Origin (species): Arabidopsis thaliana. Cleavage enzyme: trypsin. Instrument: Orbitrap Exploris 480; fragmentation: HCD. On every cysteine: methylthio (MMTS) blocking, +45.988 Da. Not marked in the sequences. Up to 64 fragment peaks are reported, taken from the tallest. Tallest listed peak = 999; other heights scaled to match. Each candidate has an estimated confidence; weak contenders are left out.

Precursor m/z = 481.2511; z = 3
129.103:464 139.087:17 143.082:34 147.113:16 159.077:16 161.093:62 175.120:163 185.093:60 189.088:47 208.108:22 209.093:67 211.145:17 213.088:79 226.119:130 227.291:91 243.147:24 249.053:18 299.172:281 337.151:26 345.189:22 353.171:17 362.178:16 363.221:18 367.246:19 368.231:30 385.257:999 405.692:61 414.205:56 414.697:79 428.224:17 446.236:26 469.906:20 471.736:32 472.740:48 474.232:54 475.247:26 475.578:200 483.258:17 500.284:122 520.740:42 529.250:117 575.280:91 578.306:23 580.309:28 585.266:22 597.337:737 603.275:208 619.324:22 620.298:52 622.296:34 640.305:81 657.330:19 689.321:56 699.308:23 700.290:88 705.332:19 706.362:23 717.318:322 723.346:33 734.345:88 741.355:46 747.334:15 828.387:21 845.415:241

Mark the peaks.
y1 +R (175.12), y3 +PL (385.26), y4 +D (500.28), y5 +P (597.34), y5^2+ (299.17), y6^2+ +K (363.22), b2 +ST (189.09), b3 +R (345.19), b4 +E (474.23), b5 +E (603.28), b6 +N (717.32), b7 +K (845.42), b8^2+ +P (471.74), b9^2+ +D (529.25), y3-H2O (367.25), y3-NH3 (368.23), y4-NH3 (483.26), y5-NH3 (580.31), b5-H2O (585.27), b6-H2O (699.31), b6-NH3 (700.29), b7-NH3 (828.39), b7-H2O^2+ (414.21), b7-NH3^2+ (414.70), b9-NH3^2+ (520.74), a2 (161.09), a4 (446.24), a5 (575.28), a6 (689.32), parent-H2O^3+ (475.25), parent-NH3^3+ (475.58), PD-CO internal (185.09), PL internal (211.15), PD internal (213.09), NK internal (243.15)

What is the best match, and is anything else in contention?
1. STREENKPDPLR 99%